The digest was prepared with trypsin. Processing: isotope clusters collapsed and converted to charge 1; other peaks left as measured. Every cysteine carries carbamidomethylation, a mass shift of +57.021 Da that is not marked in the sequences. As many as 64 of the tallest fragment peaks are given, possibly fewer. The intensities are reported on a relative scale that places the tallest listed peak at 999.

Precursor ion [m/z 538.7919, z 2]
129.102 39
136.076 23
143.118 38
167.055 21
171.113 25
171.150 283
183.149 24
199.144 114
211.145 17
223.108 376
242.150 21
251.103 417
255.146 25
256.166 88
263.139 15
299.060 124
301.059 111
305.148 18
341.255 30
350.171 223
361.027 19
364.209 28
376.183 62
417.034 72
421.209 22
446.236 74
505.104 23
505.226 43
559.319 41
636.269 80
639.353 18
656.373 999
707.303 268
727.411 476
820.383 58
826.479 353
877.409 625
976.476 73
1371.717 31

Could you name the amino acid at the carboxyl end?
Arginine, written R.

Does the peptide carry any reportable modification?
Modifications to report: none.

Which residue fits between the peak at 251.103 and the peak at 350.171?
Spacing 99.068 -> valine (V), residue mass 99.068.

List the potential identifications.
SYVAPISSPR
Probability correct: 0.99

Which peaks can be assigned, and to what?
656.373 (y6), 727.411 (y7), 251.103 (b2), 223.108 (a2), 826.479 (y8), 350.171 (b3), 446.236 (y4), 559.319 (y5), 143.118 (int VA-CO), 364.209 (y7++), 255.146 (y2-NH3), 171.113 (int VA), 183.149 (int PI-CO), 136.076 (imm(Y)), 421.209 (b4), 639.353 (y6-NH3), 211.145 (int PI), 263.139 (int YV)

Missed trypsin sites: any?
No missed sites.

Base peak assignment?
m/z 656.373 is y6: the last 6 residues (PISSPR), charge 1+.

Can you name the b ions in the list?
b2, b3 and b4.